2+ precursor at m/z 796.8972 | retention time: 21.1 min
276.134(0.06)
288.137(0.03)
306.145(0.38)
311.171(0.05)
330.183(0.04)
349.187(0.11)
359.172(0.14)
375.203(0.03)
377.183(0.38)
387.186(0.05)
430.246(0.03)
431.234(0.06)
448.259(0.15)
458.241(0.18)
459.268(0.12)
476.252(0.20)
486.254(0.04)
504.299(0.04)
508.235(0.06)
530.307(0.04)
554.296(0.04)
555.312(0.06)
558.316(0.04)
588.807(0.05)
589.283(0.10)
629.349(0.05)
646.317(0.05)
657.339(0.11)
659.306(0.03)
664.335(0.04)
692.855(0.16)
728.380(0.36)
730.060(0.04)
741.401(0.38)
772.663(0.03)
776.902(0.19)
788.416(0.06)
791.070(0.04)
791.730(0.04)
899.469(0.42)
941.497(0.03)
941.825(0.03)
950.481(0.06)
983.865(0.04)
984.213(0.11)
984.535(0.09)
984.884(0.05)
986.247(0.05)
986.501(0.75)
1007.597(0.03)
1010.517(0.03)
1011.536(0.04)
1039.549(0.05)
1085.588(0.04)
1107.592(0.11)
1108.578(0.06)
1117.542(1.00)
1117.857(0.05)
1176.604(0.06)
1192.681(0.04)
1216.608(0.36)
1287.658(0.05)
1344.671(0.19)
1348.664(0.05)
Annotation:
459.27 y4+
530.31 y5+
741.40 y7+
899.47 y9+
986.50 y10+
1117.54 y11+
1216.61 y12+
1287.66 y13+
1344.67 y14+
306.15 b3+
377.18 b4+
476.25 b5+
288.14 b3-H2O+
359.17 b4-H2O+
458.24 b5-H2O+
589.28 b6-H2O+
349.19 a4+
448.26 a5+
276.13 FGA internal
375.20 FGAV internal
Best match: TFGAVMSTGPNAGQVR
Match confidence: 0.99
Molecular formula: C67H109N21O22S
Bond coverage: 9 of 15
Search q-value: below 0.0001
Measured neutral mass: 1591.780 Da
Order not shown by the fragments: T1-F2, T8-G9, P10-N11, G13-R16

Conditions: The sample was prepared from Myxococcus xanthus DK 1622. Recorded for this sample: strain: DK1622 background; material: cells. Peptides were produced with trypsin as the protease. Fragmentation was carried out by HCD, with Orbitrap Exploris 480 as the instrument.